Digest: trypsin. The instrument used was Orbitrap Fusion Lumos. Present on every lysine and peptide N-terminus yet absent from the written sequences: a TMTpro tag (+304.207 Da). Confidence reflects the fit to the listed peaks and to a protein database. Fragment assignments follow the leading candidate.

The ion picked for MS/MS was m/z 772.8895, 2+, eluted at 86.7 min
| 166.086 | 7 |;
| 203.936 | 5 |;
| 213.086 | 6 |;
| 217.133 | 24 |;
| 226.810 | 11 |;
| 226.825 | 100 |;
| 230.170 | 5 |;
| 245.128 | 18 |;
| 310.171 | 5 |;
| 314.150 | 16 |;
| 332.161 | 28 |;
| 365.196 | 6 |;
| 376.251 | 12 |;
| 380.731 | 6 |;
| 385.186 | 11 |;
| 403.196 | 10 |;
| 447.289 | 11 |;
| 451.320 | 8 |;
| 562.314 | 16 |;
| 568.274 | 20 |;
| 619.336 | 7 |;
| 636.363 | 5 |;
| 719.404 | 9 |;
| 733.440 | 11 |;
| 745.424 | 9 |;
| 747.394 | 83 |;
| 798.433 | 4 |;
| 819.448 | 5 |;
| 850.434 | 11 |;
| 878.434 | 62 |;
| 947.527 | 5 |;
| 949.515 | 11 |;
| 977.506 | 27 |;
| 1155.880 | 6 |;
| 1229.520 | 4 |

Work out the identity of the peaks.
166.09 y1 | 568.27 y5 | 376.25 b1 | 447.29 b2 | 562.31 b3 | 619.34 b4 | 747.39 b5 | 878.43 b6 | 977.51 b7 | 719.40 a5 | 850.43 a6 | 217.13 internal PF-CO | 245.13 internal PF | 314.15 internal PFS-H2O | 332.16 internal PFS | 403.20 internal PFSA

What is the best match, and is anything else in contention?
AADGQMVPFSAF (99%)

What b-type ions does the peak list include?
b1, b2, b3, b4, b5, b6 and b7.

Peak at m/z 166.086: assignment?
The peak at m/z 166.086 is the ion y1, which here means the last residue (F), charge 1+.

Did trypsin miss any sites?
It has none.